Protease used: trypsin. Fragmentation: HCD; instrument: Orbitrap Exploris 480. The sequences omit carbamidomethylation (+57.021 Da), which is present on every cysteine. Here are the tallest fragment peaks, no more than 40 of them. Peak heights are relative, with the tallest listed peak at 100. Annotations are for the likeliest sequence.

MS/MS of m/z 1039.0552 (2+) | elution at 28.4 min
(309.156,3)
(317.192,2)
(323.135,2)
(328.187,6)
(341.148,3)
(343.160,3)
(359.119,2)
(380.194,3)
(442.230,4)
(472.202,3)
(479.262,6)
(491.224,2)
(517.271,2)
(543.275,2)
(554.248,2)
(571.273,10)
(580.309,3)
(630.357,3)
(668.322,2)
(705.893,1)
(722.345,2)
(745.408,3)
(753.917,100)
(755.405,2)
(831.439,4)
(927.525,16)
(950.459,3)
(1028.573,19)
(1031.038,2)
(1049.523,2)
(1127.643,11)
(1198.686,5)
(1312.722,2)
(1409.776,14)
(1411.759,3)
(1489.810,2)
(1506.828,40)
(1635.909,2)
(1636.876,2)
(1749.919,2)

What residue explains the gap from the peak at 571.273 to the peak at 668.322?
The residue mass of proline (P) is 97.053, which matches the gap of 97.049.

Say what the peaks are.
ion	m/z
y3	317.192
y5	517.271
y6	630.357
y9	927.525
y10	1028.573
y11	1127.643
y12	1198.686
y13	1312.722
y14	1409.776
y15	1506.828
y15(2+)	753.917
y17	1749.919
b3	328.187
b4	442.230
b5	571.273
b6	668.322
b9	950.459
b10	1049.523
y15-17	1489.810
y15-17(2+)	745.408
b5-17	554.248
a5	543.275
int. PPN	309.156
int. NEP-18	323.135
int. NEP	341.148
int. VNE	343.160
int. PPNA	380.194
int. PPNAV	479.262
int. PPNAVT	580.309

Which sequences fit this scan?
{"DLVNEPPNAVTPTVLAEAAR": "90%"}

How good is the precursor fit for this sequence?
Referenced to the computed m/z of 1039.0498, the error is +5.2 ppm.

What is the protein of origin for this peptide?
Probable cytosol aminopeptidase (pepA, A0AAE6G379), residues 192 to 211.

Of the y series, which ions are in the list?
y3, y5, y6, y9, y10, y11, y12, y13, y14, y15 and y17.